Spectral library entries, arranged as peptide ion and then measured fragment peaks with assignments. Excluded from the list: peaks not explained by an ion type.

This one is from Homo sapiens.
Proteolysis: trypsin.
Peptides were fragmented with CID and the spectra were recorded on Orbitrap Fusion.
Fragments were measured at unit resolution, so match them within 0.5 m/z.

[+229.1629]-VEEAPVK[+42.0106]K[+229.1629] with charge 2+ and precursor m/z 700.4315
301.3 [11.5] = a1,
329.2 [21.2] = b1,
376.3 [32.1] = y1,
377.2 [3.9] = y1 isotope,
430.3 [5.9] = a2,
458.2 [36.6] = b2,
546.3 [31.3] = y2,
547.4 [2.4] = y2 isotope,
559.3 [9.6] = a3,
587.4 [80.4] = b3,
630.4 [8.4] = a4,
645.4 [4.8] = y3,
658.3 [83.7] = b4,
659.4 [5.2] = b4 isotope,
691.3 [32.8] = p-H2O²⁺,
742.4 [100.0] = y4,
743.4 [8.1] = y4 isotope,
755.4 [7.0] = b5,
813.5 [62.2] = y5,
814.5 [5.5] = y5 isotope,
854.4 [14.3] = b6,
942.5 [26.9] = y6,
943.7 [5.2] = y6 isotope,
1024.6 [22.2] = b7,
1053.6 [6.4] = y7-H2O,
1071.7 [41.2] = y7
Match confidence: near certain

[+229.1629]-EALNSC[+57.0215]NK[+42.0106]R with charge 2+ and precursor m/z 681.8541
331.1 [8.6] = a1,
359.3 [11.5] = b1,
430.2 [9.7] = b2,
459.2 [10.0] = y3,
515.3 [10.0] = a3,
543.4 [16.0] = b3,
544.6 [7.5] = b3 isotope,
619.4 [14.2] = y4,
640.4 [25.5] = b4-NH3,
641.5 [11.7] = b4-NH3 isotope,
657.2 [25.0] = b4,
672.6 [100.0] = p-H2O²⁺,
820.3 [14.8] = y6,
821.2 [8.7] = y6 isotope,
904.3 [7.4] = b6,
1004.5 [19.7] = y8
Match confidence: near certain

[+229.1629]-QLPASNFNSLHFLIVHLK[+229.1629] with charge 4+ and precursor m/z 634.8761
313.9 [39.5] = y3²⁺,
376.2 [72.0] = y1,
471.2 [86.1] = b2,
476.3 [48.2] = y6²⁺,
489.4 [84.4] = y2,
490.4 [18.4] = y2 isotope,
550.0 [50.0] = y7²⁺,
566.5 [32.7] = y12³⁺,
618.7 [100.0] = y8²⁺,
639.4 [10.9] = b4,
718.6 [54.7] = y10²⁺,
726.4 [68.7] = b5,
775.7 [97.5] = y11²⁺,
793.7 [38.5] = b12²⁺,
838.5 [66.6] = y5,
840.4 [41.4] = b6,
841.6 [24.6] = b6 isotope,
849.1 [37.1] = y12²⁺,
850.3 [52.1] = b13²⁺,
906.5 [54.6] = b14²⁺ or y13²⁺,
956.4 [98.0] = b15²⁺
Match confidence: near certain

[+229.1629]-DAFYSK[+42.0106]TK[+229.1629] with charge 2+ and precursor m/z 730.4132
345.1 [38.4] = b1,
376.1 [28.9] = y1,
416.1 [19.1] = b2,
477.3 [28.1] = y2,
478.2 [10.1] = y2 isotope,
535.2 [12.7] = a3,
563.2 [50.4] = b3,
564.1 [11.8] = b3 isotope,
698.3 [100.0] = a4,
721.2 [41.9] = p-H2O²⁺,
897.5 [48.6] = y5,
898.3 [7.6] = y5 isotope,
1044.8 [24.4] = y6,
1084.6 [7.4] = b7,
1115.7 [39.2] = y7
Match confidence: very likely

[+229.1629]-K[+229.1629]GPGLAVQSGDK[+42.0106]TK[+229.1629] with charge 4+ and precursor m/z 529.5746
376.2 [69.1] = y1,
377.2 [11.6] = y1 isotope,
477.3 [70.4] = y2,
478.3 [11.9] = y2 isotope,
491.9 [30.8] = b6²⁺,
580.8 [100.0] = b13³⁺,
605.5 [85.4] = b8²⁺,
647.3 [7.7] = y3,
649.0 [35.4] = b9²⁺,
677.4 [36.8] = b10²⁺,
734.9 [53.2] = b11²⁺
Match confidence: near certain